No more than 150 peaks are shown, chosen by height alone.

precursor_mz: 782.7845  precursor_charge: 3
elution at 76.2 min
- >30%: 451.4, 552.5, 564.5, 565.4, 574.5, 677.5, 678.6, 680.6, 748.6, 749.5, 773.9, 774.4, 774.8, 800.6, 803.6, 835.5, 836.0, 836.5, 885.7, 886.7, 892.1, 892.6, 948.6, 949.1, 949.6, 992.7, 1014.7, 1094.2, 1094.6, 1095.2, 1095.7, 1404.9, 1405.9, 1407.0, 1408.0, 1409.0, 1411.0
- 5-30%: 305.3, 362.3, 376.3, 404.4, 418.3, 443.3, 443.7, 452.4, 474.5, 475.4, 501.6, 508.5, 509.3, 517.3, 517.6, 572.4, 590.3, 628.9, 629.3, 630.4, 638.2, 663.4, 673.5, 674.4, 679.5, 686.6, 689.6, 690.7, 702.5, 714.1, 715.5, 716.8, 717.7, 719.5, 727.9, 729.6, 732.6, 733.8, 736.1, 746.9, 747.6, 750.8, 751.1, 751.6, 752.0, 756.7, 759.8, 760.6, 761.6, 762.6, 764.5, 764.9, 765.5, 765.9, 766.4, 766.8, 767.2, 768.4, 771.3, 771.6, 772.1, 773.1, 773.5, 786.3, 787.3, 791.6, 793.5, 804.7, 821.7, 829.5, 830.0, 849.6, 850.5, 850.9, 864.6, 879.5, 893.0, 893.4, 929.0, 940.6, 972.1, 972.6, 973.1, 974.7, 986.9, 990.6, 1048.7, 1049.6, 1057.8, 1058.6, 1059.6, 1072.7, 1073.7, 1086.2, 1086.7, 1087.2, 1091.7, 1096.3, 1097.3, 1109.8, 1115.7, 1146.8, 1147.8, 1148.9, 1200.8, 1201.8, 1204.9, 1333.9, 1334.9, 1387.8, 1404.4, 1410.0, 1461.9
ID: (tmtpro)-VSVVNPTAQC(cam)THALLK(tmtpro) - 99%
Mods: a TMTpro tag on the N-terminus, carbamidomethylation on C10 and a TMTpro tag on K16; Molecular formula: C91[13C]14H178N24[15N]4O29S; Calculated monoisotopic mass: 2345.3386 Da; Error: -3.0 ppm; Cleavages seen: 12 of 15; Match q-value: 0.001; Organism: Homo sapiens; Measured neutral mass: 2345.332 Da; Stretches of unproven order: S2-V4, P6-T7
Ion assignments:
m/z 376.3: a1
m/z 404.4: b1
m/z 451.4: y1
m/z 452.4: y1 M+1
m/z 564.5: y2
m/z 565.4: y2 M+1
m/z 572.4: b3-H2O
m/z 638.2: y8^2
m/z 673.5: y9^2
m/z 677.5: y3
m/z 678.6: y3 M+1
m/z 689.6: b4
m/z 748.6: y4
m/z 803.6: b5
m/z 804.7: b5 M+1
m/z 829.5: y12^2
m/z 835.5: b13^2
m/z 885.7: y5
m/z 892.1: b14^2
m/z 948.6: b15^2
m/z 972.1: y15^2
m/z 986.9: y6
m/z 1072.7: b8
m/z 1146.8: y7
m/z 1147.8: y7 M+1
m/z 1200.8: b9
m/z 1201.8: b9 M+1
m/z 1461.9: b11

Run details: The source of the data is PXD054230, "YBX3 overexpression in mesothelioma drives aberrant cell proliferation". The sample is from Homo sapiens. Conditions of this sample: material: cultured cells; extract: OOPS interface (RNA-bound proteins); mixed conditions: mesothelioma patient-derived cell lines 7T, 8T, 13T and healthy primary control cells. Proteins were cut into peptides with trypsin. MS instrument: Orbitrap Fusion Lumos | fragmentation: CID. Fragment m/z values are accurate only to about 0.5.